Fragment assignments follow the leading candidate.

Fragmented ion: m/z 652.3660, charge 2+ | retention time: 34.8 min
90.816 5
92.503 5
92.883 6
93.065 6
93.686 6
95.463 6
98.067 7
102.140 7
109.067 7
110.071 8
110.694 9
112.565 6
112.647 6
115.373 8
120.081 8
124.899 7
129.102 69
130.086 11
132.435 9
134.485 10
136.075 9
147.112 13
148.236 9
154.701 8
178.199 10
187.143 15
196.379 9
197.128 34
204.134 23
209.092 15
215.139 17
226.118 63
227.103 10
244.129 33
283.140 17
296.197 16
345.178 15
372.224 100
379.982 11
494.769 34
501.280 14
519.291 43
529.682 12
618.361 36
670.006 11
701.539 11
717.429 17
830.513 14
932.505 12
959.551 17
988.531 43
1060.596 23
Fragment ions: 147.112 [y1+ +K]; 204.134 [y2+ +G]; 372.224 [y4+ +PA]; 519.291 [y5+ +F]; 618.361 [y6+ +V]; 717.429 [y7+ +V]; 830.513 [y8+ +L]; 959.551 [y9+ +E]; 1060.596 [y10+ +T]; 244.129 [b2+ +DK]; 345.178 [b3+ +T]; 932.505 [b8+]; 129.102 [y1-H2O+]; 130.086 [y1-NH3+]; 226.118 [b2-H2O+]; 227.103 [b2-NH3+]; 120.081 [immonium F]
Best match: DKTELVVFPAGK
Assignment confidence: very strong
Modifications: none
Formula: C60H98N14O18
Monoisotopic mass: 1302.7184 Da
Bonds covered: 9 of 11
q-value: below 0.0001
Neutral mass: 1302.717 Da
Order not shown by the fragments: D1-K2, P9-A10

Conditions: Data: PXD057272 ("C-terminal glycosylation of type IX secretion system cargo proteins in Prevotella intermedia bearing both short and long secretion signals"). The specimen is from Prevotella intermedia ATCC 25611 = DSM 20706. Experimental condition: strain: ATCC 25611; medium: brain-heart infusion and tryptic soy broth with hemin, vitamin K and cysteine; time: 24 h growth. The digest was prepared with trypsin. The experiment used Orbitrap Fusion Lumos as its mass spectrometer.